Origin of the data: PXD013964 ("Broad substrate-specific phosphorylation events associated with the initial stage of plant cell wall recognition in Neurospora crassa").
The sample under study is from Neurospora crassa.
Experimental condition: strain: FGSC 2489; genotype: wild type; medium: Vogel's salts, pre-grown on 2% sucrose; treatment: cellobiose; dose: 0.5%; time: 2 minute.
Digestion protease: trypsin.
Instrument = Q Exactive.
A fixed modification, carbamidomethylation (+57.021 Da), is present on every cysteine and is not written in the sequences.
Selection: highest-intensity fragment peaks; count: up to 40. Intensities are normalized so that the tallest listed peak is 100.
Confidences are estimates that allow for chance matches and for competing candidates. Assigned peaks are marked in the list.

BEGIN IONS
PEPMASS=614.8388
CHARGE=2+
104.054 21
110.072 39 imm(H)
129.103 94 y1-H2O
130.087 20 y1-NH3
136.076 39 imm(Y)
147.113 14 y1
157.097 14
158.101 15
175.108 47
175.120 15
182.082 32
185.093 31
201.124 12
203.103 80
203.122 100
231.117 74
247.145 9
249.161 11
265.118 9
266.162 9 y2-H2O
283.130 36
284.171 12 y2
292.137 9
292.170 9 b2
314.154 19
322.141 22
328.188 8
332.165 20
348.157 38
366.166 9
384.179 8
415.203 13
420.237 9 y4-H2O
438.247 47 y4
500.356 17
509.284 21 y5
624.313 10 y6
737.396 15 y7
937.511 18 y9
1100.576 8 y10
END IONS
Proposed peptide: KYSILDAPGHK (0.99)
Mods: none | Mass error: +1.5 ppm | Explained intensity: 35% | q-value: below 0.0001 | Protein's organism: Neurospora crassa | Precursor neutral mass: 1227.663 Da | Order not fixed by the main ion series: S3-I4, P8-G9